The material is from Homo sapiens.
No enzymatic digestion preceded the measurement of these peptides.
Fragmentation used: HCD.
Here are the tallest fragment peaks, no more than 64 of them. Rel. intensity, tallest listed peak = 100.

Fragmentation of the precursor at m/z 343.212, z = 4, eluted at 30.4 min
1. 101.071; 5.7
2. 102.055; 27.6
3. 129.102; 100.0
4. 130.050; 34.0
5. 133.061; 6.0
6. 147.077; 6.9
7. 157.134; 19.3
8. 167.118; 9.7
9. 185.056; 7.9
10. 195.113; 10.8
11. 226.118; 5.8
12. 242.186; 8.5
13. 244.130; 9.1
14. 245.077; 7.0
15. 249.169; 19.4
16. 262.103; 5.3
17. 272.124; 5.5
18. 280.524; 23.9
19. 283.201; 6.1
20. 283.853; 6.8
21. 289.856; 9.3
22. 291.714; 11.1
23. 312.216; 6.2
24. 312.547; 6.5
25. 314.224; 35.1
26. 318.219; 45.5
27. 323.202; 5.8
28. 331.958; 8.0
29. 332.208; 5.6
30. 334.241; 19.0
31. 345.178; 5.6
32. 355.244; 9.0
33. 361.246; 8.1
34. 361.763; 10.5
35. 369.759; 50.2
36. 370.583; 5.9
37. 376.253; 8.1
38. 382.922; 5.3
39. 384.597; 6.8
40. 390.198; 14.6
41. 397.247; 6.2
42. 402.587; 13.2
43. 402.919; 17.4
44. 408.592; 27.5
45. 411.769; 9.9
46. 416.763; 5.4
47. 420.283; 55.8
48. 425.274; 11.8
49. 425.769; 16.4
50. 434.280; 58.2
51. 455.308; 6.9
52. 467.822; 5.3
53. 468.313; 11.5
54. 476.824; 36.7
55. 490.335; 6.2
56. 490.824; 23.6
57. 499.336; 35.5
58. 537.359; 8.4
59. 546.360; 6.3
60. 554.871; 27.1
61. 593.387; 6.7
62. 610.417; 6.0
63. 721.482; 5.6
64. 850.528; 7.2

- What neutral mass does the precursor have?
  In daltons, 1368.819, from (m/z − 1.00728) × 4.

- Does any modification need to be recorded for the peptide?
  Negative.

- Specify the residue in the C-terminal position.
  Q, that is, glutamine.

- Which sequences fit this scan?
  {"AIRRLKELKDQ": "99%"}

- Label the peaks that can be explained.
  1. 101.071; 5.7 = Q immonium
2. 102.055; 27.6 = E immonium
3. 129.102; 100.0 = ?
4. 130.050; 34.0 = y1-NH3
5. 133.061; 6.0 = ?
6. 147.077; 6.9 = y1
7. 157.134; 19.3 = a2
8. 167.118; 9.7 = b2-H2O
9. 185.056; 7.9 = ?
10. 195.113; 10.8 = ?
11. 226.118; 5.8 = ?
12. 242.186; 8.5 = ?
13. 244.130; 9.1 = ?
14. 245.077; 7.0 = y2-NH3
15. 249.169; 19.4 = b4^2
16. 262.103; 5.3 = y2
17. 272.124; 5.5 = ?
18. 280.524; 23.9 = ?
19. 283.201; 6.1 = ?
20. 283.853; 6.8 = ?
21. 289.856; 9.3 = b7^3
22. 291.714; 11.1 = ?
23. 312.216; 6.2 = ?
24. 312.547; 6.5 = ?
25. 314.224; 35.1 = ?
26. 318.219; 45.5 = ?
27. 323.202; 5.8 = ?
28. 331.958; 8.0 = ?
29. 332.208; 5.6 = ?
30. 334.241; 19.0 = ?
31. 345.178; 5.6 = ?
32. 355.244; 9.0 = ?
33. 361.246; 8.1 = b6-NH3^2
34. 361.763; 10.5 = ?
35. 369.759; 50.2 = b6^2
36. 370.583; 5.9 = ?
37. 376.253; 8.1 = ?
38. 382.922; 5.3 = ?
39. 384.597; 6.8 = ?
40. 390.198; 14.6 = y3
41. 397.247; 6.2 = ?
42. 402.587; 13.2 = ?
43. 402.919; 17.4 = ?
44. 408.592; 27.5 = b10^3
45. 411.769; 9.9 = ?
46. 416.763; 5.4 = ?
47. 420.283; 55.8 = ?
48. 425.274; 11.8 = b7-H2O^2
49. 425.769; 16.4 = b7-NH3^2
50. 434.280; 58.2 = b7^2
51. 455.308; 6.9 = ?
52. 467.822; 5.3 = ?
53. 468.313; 11.5 = ?
54. 476.824; 36.7 = ?
55. 490.335; 6.2 = ?
56. 490.824; 23.6 = b8^2
57. 499.336; 35.5 = ?
58. 537.359; 8.4 = ?
59. 546.360; 6.3 = b9-NH3^2
60. 554.871; 27.1 = b9^2
61. 593.387; 6.7 = b5-NH3
62. 610.417; 6.0 = b5
63. 721.482; 5.6 = b6-NH3
64. 850.528; 7.2 = b7-NH3

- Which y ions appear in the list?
  y1, y2 and y3.